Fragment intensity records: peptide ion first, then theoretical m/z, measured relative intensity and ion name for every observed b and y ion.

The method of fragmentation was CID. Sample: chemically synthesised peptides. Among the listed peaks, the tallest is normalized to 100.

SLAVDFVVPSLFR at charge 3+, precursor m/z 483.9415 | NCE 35
175.119 1 y1
201.123 20 b2
272.160 6 b3
310.182 16 y5^2
322.187 1 y2
359.716 15 y6^2
371.229 4 b4
409.250 1 y7^2
435.271 1 y3
482.784 1 y8^2
486.256 1 b5
522.303 1 y4
540.298 10 y9^2
589.832 17 y10^2
619.356 63 y5
625.351 100 y11^2
633.324 10 b6
718.425 14 y6
732.393 38 b7
817.493 2 y7
831.461 10 b8
928.514 1 b9
964.561 1 y8
1079.588 1 y9

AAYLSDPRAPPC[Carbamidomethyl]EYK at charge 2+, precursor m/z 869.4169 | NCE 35
306.145 7 b3
310.176 4 y2
419.229 5 b4
437.725 1 b8^2
439.219 1 y3
473.243 1 b9^2
506.261 2 b5
559.277 18 y9^2
570.296 1 b11^2
599.249 1 y4
621.288 13 b6
650.311 1 b12^2
660.306 1 y11^2
696.302 2 y5
716.848 3 y12^2
718.341 1 b7
793.355 8 y6
796.364 1 b14^2
798.380 6 y13^2
874.442 1 b8
945.479 6 b9
1020.493 1 y8
1042.532 1 b10
1117.546 100 y9
1139.584 1 b11
1232.573 1 y10
1299.615 1 b12
1319.605 3 y11
1428.658 5 b13
1432.689 1 y12
1591.721 1 b14
1595.752 1 y13

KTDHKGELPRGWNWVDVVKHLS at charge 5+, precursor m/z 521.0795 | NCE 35
161.417 1 b4^3
173.092 1 b3^2
195.124 1 y5^3
204.115 1 b5^3
219.134 9 y2
223.122 1 b6^3
228.146 2 y6^3
230.150 2 b2
266.136 4 b7^3
266.489 4 y7^3
292.182 5 y5^2
299.512 1 y8^3
305.669 15 b5^2
334.180 2 b6^2
336.182 1 b9^3
341.716 41 y6^2
345.177 90 b3
356.193 14 y3
361.538 1 y9^3
388.216 3 b10^3
398.701 2 b7^2
399.229 24 y7^2
399.552 24 y10^3
407.223 5 b11^3
448.764 18 y8^2
455.243 24 b8^2
461.579 2 y11^3
469.249 38 b12^3
480.586 5 y12^3
482.236 14 b4
484.288 31 y4
503.769 39 b9^2
507.264 100 b13^3
569.290 65 b14^3
583.356 32 y5
598.825 9 y10^2
602.313 33 b15^3
602.665 33 y15^3
610.331 17 b5
640.655 78 b16^3
645.679 3 y16^3
664.687 75 y17^3
667.352 12 b6
673.678 6 b17^3
682.425 19 y6
691.864 1 y11^2
703.370 3 b12^2
706.701 1 b18^3
707.385 12 y18^3
720.375 7 y12^2
749.399 4 b19^3
760.392 23 b13^2
791.413 3 y20^3
796.395 7 b7
797.452 79 y7
798.426 40 y13^2
825.096 1 y21^3
853.432 15 b14^2
896.520 9 y8
903.494 1 y15^2
909.479 1 b8
960.479 5 b16^2
996.526 1 y17^2
1010.013 1 b17^2
1059.548 1 b18^2
1060.574 1 y18^2
1082.599 1 y9
1123.595 1 b19^2

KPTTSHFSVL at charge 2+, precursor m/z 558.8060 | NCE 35
226.155 9 b2
231.170 7 y2
258.145 1 b5^2
318.202 2 y3
326.674 3 b6^2
327.203 1 b3
345.184 1 y6^2
395.708 1 y7^2
400.208 17 b7^2
428.250 3 b4
443.725 58 b8^2
446.232 1 y8^2
465.271 5 y4
493.259 100 b9^2
494.759 10 y9^2
515.282 3 b5
602.330 3 y5
652.341 18 b6
689.362 2 y6
790.409 2 y7
799.410 16 b7
886.442 12 b8
891.457 6 y8
985.510 2 b9
988.510 13 y9

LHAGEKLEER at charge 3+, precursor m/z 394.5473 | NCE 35
126.079 1 b2^2
152.584 1 y2^2
175.119 7 y1
190.108 1 b4^2
217.106 1 y3^2
251.150 40 b2
254.629 1 b5^2
273.648 9 y4^2
304.162 6 y2
318.677 2 b6^2
322.187 6 b3
337.695 4 y5^2
375.219 1 b7^2
379.209 2 b4
402.217 1 y6^2
430.727 13 y7^2
433.204 14 y3
439.740 1 b8^2
466.246 100 y8^2
504.261 5 b9^2
508.251 4 b5
534.775 12 y9^2
546.288 10 y4
636.346 4 b6
674.383 1 y5
749.430 1 b7
803.426 1 y6
860.447 1 y7
878.473 1 b8
931.484 1 y8